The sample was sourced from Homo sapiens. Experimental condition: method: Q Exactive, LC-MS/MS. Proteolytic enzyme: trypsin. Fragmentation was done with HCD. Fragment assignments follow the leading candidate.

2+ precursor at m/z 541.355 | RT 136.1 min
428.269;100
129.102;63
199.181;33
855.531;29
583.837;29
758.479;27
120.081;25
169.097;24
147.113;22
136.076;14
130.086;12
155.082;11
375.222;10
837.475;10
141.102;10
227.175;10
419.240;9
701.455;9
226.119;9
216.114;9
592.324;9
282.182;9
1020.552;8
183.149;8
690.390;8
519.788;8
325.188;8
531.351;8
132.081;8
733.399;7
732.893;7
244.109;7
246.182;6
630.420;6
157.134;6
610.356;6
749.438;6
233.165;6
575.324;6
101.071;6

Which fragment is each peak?
y1-H2O (129.102), y1-NH3 (130.086), y1 (147.113), internal PG (155.082), a2 (199.181), internal PGA (226.119), b2 (227.175), y2 (246.182), internal PGAV (325.188), y9²⁺ (428.269), y5 (531.351), y6 (630.420), y7 (701.455), y8 (758.479), y9 (855.531)

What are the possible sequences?
LLPGAVATIVK
Confidence in the match: 0.99

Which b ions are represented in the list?
b2.

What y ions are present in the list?
y1, y2, y5, y6, y7, y8 and y9.

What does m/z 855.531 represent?
The peak at m/z 855.531 comes from y9, that is, the last 9 residues (PGAVATIVK), charge 1+.